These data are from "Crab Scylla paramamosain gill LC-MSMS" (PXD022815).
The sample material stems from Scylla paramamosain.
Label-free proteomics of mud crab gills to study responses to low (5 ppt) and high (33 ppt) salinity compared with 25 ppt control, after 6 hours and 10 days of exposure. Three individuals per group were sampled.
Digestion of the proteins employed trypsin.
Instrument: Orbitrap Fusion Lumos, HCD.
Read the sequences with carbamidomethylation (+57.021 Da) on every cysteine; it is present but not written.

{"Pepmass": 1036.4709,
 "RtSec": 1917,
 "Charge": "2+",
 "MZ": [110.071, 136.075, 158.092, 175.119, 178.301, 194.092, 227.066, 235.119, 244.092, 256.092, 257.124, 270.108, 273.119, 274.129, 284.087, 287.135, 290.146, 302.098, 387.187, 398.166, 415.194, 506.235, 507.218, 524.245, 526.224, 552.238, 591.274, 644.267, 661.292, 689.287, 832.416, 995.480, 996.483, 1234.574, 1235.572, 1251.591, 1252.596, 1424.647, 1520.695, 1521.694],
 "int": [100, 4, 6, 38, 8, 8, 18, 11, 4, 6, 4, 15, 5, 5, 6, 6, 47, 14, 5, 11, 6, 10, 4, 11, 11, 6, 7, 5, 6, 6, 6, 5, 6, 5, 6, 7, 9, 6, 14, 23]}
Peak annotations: 175.12 y1 | 290.15 y2 | 591.27 y5 | 832.42 y7 | 995.48 y8 | 1251.59 y10 | 1520.70 y13 | 302.10 b3 | 552.24 b5 | 158.09 y1-NH3 | 273.12 y2-NH3 | 1234.57 y10-NH3 | 227.07 b2-H2O | 284.09 b3-H2O | 524.25 a5 | 235.12 int. HP | 244.09 int. DQ | 257.12 int. QQ | 270.11 int. PGD | 398.17 int. PGDQ | 526.22 int. PGDQQ | 689.29 int. PGDQQY | 110.07 Imm-H | 136.08 Imm-Y | 996.48 y8 isotope | 1235.57 y10-NH3 isotope | 1252.60 y10 isotope | 1521.69 y13 isotope
Potential peptides:
  EDGLHPGDQQYLQSVDDR (90%)
Elemental formula: C86H130N26O34
Calculated monoisotopic mass: 2070.9243 Da
Error: +1.4 ppm
Explained intensity: 85%
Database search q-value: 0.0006
Organism: Scylla paramamosain
Observed mass: 2070.927 Da